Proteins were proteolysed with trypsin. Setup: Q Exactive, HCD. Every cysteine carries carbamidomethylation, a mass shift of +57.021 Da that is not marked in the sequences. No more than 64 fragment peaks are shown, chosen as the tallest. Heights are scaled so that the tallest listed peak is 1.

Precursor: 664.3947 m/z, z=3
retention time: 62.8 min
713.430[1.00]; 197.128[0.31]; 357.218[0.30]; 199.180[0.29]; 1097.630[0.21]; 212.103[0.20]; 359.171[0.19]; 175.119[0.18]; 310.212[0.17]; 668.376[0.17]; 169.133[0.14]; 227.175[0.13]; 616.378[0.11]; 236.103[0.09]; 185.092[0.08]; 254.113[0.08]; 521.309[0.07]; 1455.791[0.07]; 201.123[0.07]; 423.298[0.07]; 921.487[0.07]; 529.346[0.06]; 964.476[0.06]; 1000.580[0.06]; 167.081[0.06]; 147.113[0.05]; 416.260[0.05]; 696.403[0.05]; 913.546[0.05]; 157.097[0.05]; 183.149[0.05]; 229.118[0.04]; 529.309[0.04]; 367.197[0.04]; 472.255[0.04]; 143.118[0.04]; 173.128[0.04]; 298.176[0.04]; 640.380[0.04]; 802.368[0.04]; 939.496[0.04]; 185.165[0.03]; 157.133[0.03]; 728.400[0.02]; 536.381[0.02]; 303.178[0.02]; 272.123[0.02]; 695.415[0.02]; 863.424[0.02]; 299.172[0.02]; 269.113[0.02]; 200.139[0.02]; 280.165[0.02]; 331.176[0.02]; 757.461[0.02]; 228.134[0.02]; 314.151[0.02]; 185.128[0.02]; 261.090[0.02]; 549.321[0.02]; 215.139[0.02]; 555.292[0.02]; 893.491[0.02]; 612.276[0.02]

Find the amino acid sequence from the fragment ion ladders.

Precursor neutral mass is 1990.162 Da (m/z 664.3947, charge state 3+).

y ladder (C-terminus first), start = water + proton (19.018):
y1 175.119: +156.101 = R
y2 303.178: +128.059 = Q
y3 416.260: +113.082 = L/I
y4 529.346: +113.086 = L/I
y5 616.378: +87.032 = S
y6 713.430: +97.052 = P
y8 913.546: +200.116 = possibly L/I + S, or T + V (order not shown)
y9 1000.580: +87.034 = S
y10 1097.630: +97.050 = P
y 1455.791: +358.161 = a gap, not read here
Step from the final y ion to the whole peptide (MH+): 535.38 = a gap, not read here

b ladder as read from the N-terminus, with a proton (1.007) as the base:
b2 227.175: +226.168 = a mass that would fit L/I + L/I
b4 423.298: +196.123 = possibly P + V (order not shown)
b5 536.381: +113.083 = L/I

These steps get as far as [226.168 Da][196.123 Da]L[358.161 Da]PS[200.116 Da]PSLLQR, leaving the gaps open. Read L as L or I.

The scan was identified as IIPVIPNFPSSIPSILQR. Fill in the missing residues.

The gap of 226.168 is II, calculated 226.168.
The gap of 196.123 is PV, calculated 196.121.
The gap of 358.161 is PNF, calculated 358.164.
The gap of 200.116 is SI, calculated 200.116.
The peptide's calculated mass is 1990.162 Da.

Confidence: 0.99
Peak identities: 157.097 = int(PS-CO), 167.081 = int(PS-H2O), 169.133 = int(PV-CO), 173.128 = int(SI-CO), 175.119 = y1+, 185.092 = int(PS), 197.128 = int(PV), 199.180 = a2+, 201.123 = int(SI), 212.103 = int(PN), 227.175 = b2+, 254.113 = int(PSS-H2O), 272.123 = int(PSS), 280.165 = int(SIP-H2O), 298.176 = int(SIP), 303.178 = y2+, 310.212 = int(IPV), 357.218 = y6++, 359.171 = int(PNF), 416.260 = y3+, 423.298 = b4+, 472.255 = int(IPNF), 521.309 = int(PVIPN), 529.346 = y4+, 536.381 = b5+, 549.321 = y10++, 616.378 = y5+, 668.376 = int(PVIPNF), 695.415 = y6-H2O+, 696.403 = y6-NH3+, 713.430 = y6+, 728.400 = y13++, 913.546 = y8+, 1000.580 = y9+, 1097.630 = y10+, 1455.791 = y13+